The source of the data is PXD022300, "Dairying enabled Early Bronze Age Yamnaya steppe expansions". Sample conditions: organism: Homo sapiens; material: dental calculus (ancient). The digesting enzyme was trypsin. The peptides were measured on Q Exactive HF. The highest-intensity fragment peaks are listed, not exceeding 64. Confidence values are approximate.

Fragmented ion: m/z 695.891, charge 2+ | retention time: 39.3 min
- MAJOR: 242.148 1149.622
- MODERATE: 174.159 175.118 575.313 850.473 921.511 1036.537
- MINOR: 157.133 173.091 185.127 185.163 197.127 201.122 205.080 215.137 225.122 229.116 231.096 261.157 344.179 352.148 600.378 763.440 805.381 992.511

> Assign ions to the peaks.
242.148 b2, 1149.622 y10, 1036.537 y9, 175.118 y1, 850.473 y7, 921.511 y8, 575.313 y10 2+, 225.122 b2-NH3, 201.122 internal LD-CO, 600.378 y5, 229.116 internal LD, 763.440 y6

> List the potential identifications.
LQLDASYSPIKR
P(correct): 99%
Runners-up: none

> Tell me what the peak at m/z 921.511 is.
The signal at m/z 921.511 corresponds to y8, namely the last 8 residues (ASYSPIKR), charge 1+.

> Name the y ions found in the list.
y1, y5, y6, y7, y8, y9 and y10.